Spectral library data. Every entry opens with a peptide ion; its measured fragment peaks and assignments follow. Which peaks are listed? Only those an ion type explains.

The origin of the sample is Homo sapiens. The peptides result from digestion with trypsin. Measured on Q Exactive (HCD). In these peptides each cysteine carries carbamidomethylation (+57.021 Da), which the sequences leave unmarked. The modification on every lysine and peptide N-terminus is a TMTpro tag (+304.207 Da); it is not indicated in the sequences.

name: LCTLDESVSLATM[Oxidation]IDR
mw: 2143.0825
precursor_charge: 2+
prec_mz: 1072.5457
112.087   7.8 R-NH3 immonium, 158.092   7.7 y1-NH3, 175.118   100.0 y1,
201.123   4.2 internal-SL, 273.118   9.5 y2-NH3, 290.145   8.0 y2,
305.213   34.4 cleaved tag, 386.202   5.7 y3-NH3, 390.302   38.8 a1,
403.229   9.1 y3, 418.297   62.4 b1, 486.265   8.5 y4-CH4SO,
490.196   4.6 internal-CTLD, 550.332   8.2 a2, 578.327   25.0 b2,
587.314   7.7 y5-CH4SO, 651.381   6.3 a3, 658.350   10.1 y6-CH4SO,
679.375   20.9 b3, 764.466   5.1 a4, 771.435   5.8 y7-CH4SO,
792.458   18.4 b4, 858.465   14.6 y8-CH4SO, 907.486   30.8 b5,
957.534   7.2 y9-CH4SO, 1036.527   15.6 b6, 1040.547   42.1 precursor-CH4SO²⁺,
1044.566   21.7 y10-CH4SO, 1105.548   6.5 b7-H2O, 1123.559   11.8 b7,
1173.608   58.3 y11-CH4SO, 1204.619   6.0 b8-H2O, 1222.628   7.9 b8,
1237.604   6.9 y11, 1288.634   15.2 y12-CH4SO, 1291.650   5.7 b9-H2O,
1309.660   8.2 b9, 1401.719   9.3 y13-CH4SO, 1404.735   4.6 b10-H2O,
1502.766   10.1 y14-CH4SO, 1662.796   15.5 y15-CH4SO
END
Match confidence: 0.99

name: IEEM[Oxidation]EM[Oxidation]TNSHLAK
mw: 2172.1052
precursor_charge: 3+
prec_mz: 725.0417
102.055   7.6 E immonium, 110.072   100.0 H immonium, 305.214   25.6 cleaved tag,
386.754   10.5 y4²⁺, 390.304   11.9 a1, 418.298   24.1 b1,
451.320   47.4 y1, 522.357   92.1 y2, 547.341   18.2 b2,
635.444   46.5 y3, 676.384   27.8 b3, 759.416   10.3 b4-CH4SO,
772.500   12.3 y4, 823.418   7.2 b4, 888.465   13.0 b5-CH4SO,
952.463   10.4 b5
END
Match confidence: 0.99

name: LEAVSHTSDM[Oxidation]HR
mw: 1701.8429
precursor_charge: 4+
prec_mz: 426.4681
102.055   56.5 E immonium, 110.072   90.0 H immonium, 112.087   6.7 R-NH3 immonium,
156.592   5.6 y2²⁺, 158.093   5.3 y1-NH3, 175.119   40.7 y1,
305.214   86.6 cleaved tag, 312.178   15.9 y2, 326.145   7.2 internal-SHT,
390.304   36.4 a1, 395.216   30.2 y3-CH4SO, 418.193   10.9 y7-CH4SO²⁺,
418.299   100.0 b1, 441.189   7.0 y7-H2O²⁺, 450.193   6.0 y7²⁺,
459.213   7.2 y3, 484.703   4.9 y8-H2O²⁺, 510.242   6.3 y4-CH4SO,
519.346   10.0 a2, 547.341   63.3 b2, 597.275   30.9 y5-CH4SO,
618.379   30.8 b3, 661.272   10.3 y5, 698.322   54.7 y6-CH4SO,
744.308   5.7 y6-H2O, 762.323   18.2 y6
END
Match confidence: 0.99

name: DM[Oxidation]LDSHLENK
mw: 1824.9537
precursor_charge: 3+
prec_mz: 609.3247
110.071   100.0 H immonium, 197.103   12.2 internal-SH-CO, 207.087   1.7 internal-SH-H2O,
223.155   5.6 internal-HL-CO, 225.098   14.4 internal-SH, 251.150   3.3 internal-HL,
305.214   20.7 cleaved tag, 338.182   5.2 internal-SHL, 392.246   6.4 a1,
420.241   15.2 b1, 451.320   17.6 y1, 472.777   3.7 y5²⁺,
501.238   2.3 b6-H2O²⁺, 503.278   6.9 b2-CH4SO, 510.243   3.4 b6²⁺,
548.336   2.8 y2-NH3, 565.363   18.5 y2, 567.277   9.5 b2,
616.361   4.2 b3-CH4SO, 652.368   1.7 a3, 676.394   6.7 y3-H2O,
677.378   2.3 y3-NH3, 680.362   2.9 b3, 694.405   28.1 y3,
731.389   30.9 b4-CH4SO, 795.389   13.7 b4, 807.489   15.7 y4,
818.421   22.8 b5-CH4SO, 854.424   2.5 a5, 864.414   4.4 b5-H2O,
882.418   12.4 b5, 944.545   2.0 y5, 955.478   2.8 b6-CH4SO
END
Match confidence: 0.99